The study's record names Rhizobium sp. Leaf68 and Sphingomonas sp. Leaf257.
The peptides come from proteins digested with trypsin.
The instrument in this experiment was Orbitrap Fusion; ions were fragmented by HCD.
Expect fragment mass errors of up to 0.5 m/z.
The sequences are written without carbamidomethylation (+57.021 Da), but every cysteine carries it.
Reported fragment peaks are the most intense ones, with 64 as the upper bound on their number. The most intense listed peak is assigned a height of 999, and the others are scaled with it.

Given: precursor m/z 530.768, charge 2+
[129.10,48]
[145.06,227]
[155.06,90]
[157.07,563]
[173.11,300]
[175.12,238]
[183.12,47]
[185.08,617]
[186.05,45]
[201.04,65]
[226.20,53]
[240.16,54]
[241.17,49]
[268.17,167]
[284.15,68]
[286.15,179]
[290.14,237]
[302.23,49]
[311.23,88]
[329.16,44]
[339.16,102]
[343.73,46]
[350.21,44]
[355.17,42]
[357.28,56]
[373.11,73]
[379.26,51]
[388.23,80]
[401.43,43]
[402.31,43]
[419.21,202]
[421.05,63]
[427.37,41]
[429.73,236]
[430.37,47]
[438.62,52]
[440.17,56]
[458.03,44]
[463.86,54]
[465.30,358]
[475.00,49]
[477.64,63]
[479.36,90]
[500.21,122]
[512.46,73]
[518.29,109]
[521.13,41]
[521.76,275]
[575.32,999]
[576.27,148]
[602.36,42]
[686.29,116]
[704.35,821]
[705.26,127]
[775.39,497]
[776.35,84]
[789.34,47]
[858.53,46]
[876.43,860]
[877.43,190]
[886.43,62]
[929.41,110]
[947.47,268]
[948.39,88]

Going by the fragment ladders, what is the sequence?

Neutral precursor mass: 1059.521 Da, from m/z 530.768 at charge 2+.

y-ion series, C-terminus onward, starting at 19.018 (water plus a proton):
y1 175.12: +156.10 = R
y2 290.14: +115.02 = D
y3 419.21: +129.07 = E
y4 518.29: +99.08 = V
y5 575.32: +57.03 = G
y6 704.35: +129.03 = E
y7 775.39: +71.04 = A
y8 876.43: +101.04 = T
y9 947.47: +71.04 = A
The last y ion falls 113.06 short of MH+, which corresponds to L/I

b ladder, starting at 1.007 for a proton, read from the N-terminus:
b2 185.08: +184.07 = possibly A + L/I, or P + S
b3 286.15: +101.07 = T
b4 357.28: +71.13 = A
b 886.43: +529.15 = a stretch that the mass alone does not identify
Subtract the last b ion from the whole peptide (MH+, less water): 156.09 = R

Peptide match IATAEGVEDR; calc. mass 1059.520 Da. The mass differences alone cannot distinguish L from I.

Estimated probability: 0.99
Matched peaks:
| m/z | ion |
|---|---|
| 157.07 | a(2) |
| 175.12 | y(1) |
| 185.08 | b(2) |
| 268.17 | b(3)-H2O |
| 286.15 | b(3) |
| 290.14 | y(2) |
| 329.16 | a(4) |
| 339.16 | b(4)-H2O |
| 357.28 | b(4) |
| 388.23 | y(7) 2+ |
| 419.21 | y(3) |
| 429.73 | y(8)-H2O 2+ |
| 465.30 | y(9)-H2O 2+ |
| 500.21 | y(4)-H2O |
| 518.29 | y(4) |
| 521.76 | parent-H2O 2+ |
| 575.32 | y(5) |
| 576.27 | y(5) M+1 |
| 686.29 | y(6)-H2O |
| 704.35 | y(6) |
| 705.26 | y(6) M+1 |
| 775.39 | y(7) |
| 776.35 | y(7) M+1 |
| 876.43 | y(8) |
| 877.43 | y(8) M+1 |
| 886.43 | b(9) |
| 929.41 | y(9)-H2O |
| 947.47 | y(9) |
| 948.39 | y(9) M+1 |